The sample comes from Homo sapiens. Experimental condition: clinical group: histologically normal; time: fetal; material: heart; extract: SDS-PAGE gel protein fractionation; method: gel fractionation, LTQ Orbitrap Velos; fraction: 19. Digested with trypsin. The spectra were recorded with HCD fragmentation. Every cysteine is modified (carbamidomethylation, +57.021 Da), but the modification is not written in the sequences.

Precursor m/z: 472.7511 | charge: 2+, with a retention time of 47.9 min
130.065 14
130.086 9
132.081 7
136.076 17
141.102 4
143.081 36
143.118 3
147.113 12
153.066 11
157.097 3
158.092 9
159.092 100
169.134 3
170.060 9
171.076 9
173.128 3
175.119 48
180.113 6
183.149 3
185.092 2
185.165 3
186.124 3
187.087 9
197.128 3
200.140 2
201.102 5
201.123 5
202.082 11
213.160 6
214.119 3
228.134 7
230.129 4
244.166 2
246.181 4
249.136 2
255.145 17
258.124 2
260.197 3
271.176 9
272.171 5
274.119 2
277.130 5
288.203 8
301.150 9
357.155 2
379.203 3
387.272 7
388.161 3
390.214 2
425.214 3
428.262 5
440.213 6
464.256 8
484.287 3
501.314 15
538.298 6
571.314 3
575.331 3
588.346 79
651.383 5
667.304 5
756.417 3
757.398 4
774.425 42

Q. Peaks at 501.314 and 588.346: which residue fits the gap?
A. The observed gap, 87.032, agrees with the residue mass of serine (S), 87.032.

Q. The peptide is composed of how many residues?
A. The peptide has 8 residues.

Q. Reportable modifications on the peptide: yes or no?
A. Yes. To report: acetylation on the N-terminus.

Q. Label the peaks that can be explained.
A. {"y1+": 175.119, "y2+": 288.203, "y3+": 387.272, "y4+": 501.314, "y5+": 588.346, "y6+": 774.425, "b2+": 171.076, "b3+": 357.155, "y1-NH3+": 158.092, "y2-NH3+": 271.176, "y4-NH3+": 484.287, "y5-NH3+": 571.314, "y6-H2O+": 756.417, "y6-NH3+": 757.398, "y6-NH3++": 379.203, "b2-H2O+": 153.066, "a2+": 143.081, "int(VL-CO)": 185.165, "int(NV-CO)": 186.124, "int(SN)": 202.082, "int(VL)": 213.160, "int(NV)": 214.119, "int(AW-CO)": 230.129, "int(AW)": 258.124, "int(WS)": 274.119, "int(SNV)": 301.150, "int(WSN)": 388.161, "imm W": 159.092}

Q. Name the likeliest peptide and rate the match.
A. [Acetyl]-GAWSNVLR (prob. 0.99)

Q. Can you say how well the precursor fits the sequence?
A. Calculation gives m/z 472.7511, hence an error of +0.1 ppm.